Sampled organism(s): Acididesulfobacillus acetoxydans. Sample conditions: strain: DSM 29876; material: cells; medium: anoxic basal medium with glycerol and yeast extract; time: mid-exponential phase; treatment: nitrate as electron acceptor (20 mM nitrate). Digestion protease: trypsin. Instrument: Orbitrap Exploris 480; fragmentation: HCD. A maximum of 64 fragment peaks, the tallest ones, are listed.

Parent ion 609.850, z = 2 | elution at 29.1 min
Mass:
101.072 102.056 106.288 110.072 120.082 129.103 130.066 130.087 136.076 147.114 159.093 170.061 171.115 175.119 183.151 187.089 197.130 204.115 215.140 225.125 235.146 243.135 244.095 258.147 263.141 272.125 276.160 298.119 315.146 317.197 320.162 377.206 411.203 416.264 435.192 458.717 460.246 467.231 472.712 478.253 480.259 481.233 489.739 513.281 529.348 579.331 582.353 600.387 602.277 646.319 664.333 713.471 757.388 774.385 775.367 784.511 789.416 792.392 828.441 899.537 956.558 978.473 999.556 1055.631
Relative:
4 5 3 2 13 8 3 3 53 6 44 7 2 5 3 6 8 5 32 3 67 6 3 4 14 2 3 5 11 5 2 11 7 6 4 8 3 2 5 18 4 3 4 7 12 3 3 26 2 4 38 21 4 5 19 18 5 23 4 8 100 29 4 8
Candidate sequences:
1. YVGDALALVAAR: 99%
Mods: none
Elemental formula: C55H91N15O16
Monoisotopic mass: 1217.6768 Da
Share of listed intensity explained: 47%
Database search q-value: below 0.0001
Protein match: Aldehyde oxidase and xanthine dehydrogenase, a/b hammerhead domain protein (DEACI_0286, A0A8S0WR06)
Residues: 253-264
Taxon: Acididesulfobacillus acetoxydans
Neutral mass: 1217.685 Da
Annotated peaks:
m/z 136.076: immonium Y
m/z 171.115: int. VA
m/z 175.119: y1
m/z 235.146: a2
m/z 244.095: int. GDA
m/z 263.141: b2
m/z 272.125: int. VGD
m/z 317.197: y3
m/z 320.162: b3
m/z 416.264: y4
m/z 435.192: b4
m/z 529.348: y5
m/z 600.387: y6
m/z 713.471: y7
m/z 784.511: y8
m/z 899.537: y9
m/z 956.558: y10
m/z 1055.631: y11
Likely co-fragmented peptide: ELWQWTTEK (2+, m/z 610.81): y1 147.114, b2 243.135, y2 276.160, y3 377.206, y4 478.253, y5 664.333, y6 792.392, y7 978.473